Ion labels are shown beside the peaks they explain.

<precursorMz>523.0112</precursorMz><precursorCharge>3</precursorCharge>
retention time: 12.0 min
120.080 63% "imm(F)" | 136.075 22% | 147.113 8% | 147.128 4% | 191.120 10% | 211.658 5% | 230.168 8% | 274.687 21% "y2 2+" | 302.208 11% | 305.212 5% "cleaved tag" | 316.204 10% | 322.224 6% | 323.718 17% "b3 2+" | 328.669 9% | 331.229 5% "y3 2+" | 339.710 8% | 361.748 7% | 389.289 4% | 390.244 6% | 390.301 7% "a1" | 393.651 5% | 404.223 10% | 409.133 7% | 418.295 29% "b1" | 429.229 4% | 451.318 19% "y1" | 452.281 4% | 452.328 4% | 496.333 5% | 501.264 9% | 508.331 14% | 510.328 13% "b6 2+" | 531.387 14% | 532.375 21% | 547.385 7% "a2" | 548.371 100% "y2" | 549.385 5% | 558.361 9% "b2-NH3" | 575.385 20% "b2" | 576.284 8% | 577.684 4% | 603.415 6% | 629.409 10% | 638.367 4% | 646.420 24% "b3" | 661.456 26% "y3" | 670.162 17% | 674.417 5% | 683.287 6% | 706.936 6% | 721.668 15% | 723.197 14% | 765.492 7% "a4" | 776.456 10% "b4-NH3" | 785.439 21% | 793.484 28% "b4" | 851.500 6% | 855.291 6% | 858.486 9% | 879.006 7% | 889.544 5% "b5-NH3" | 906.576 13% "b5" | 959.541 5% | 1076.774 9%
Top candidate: (tmtpro)-IR(cit)AFILPK(tmtpro) (confidence 0.90)
PTMs: a TMTpro tag on the N-terminus, citrullination on R2 and a TMTpro tag on K8
Chemical formula: C63[13C]14H129N13[15N]4O16
Calculated monoisotopic mass: 1566.0154 Da
Bond coverage: 7 of 7
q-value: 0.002
Source protein: Protein Niban 2 (NIBAN2, Q96TA1)
Residues: 323-330
Taxon: Homo sapiens
Observed mass: 1566.012 Da

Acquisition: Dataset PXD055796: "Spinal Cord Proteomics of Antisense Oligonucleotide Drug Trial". Biological source: Homo sapiens. Conditions of this sample: run type: fraction series; material: spinal cord tissue; extract: high-pH reversed-phase peptide fraction; fraction: 49. The protein sample was treated with trypsin for digestion. Acquisition: HCD on Orbitrap Astral.